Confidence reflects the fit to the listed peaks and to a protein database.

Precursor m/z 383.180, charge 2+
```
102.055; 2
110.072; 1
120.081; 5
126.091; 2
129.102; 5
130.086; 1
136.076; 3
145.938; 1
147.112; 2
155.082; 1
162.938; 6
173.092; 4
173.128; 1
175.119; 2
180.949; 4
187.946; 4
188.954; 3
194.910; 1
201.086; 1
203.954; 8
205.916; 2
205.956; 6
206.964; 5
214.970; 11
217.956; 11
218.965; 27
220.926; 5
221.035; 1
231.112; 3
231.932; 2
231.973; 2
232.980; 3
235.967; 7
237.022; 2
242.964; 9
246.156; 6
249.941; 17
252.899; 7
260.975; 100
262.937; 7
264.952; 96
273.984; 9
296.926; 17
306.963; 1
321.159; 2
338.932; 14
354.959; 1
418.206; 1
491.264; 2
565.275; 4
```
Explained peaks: y1 at 175.119; y2 at 246.156; y4 at 418.206; y5 at 565.275; b2 at 201.086; a2 at 173.092; immonium E at 102.055; immonium F at 120.081
Likeliest peptide: AEFGDAR, strong, 90%
Modified residues: none; Molecular formula: C32H48N10O12; Monoisotopic mass: 764.3453 Da; Backbone bonds with an ion: 4 of 6; Residues the ladder does not order: A1-E2, G4-D5

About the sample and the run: Proteolysis was carried out with trypsin. Which instrument? Orbitrap Fusion. Fragment peaks have been charge-reduced to 1+ wherever their charge could be determined.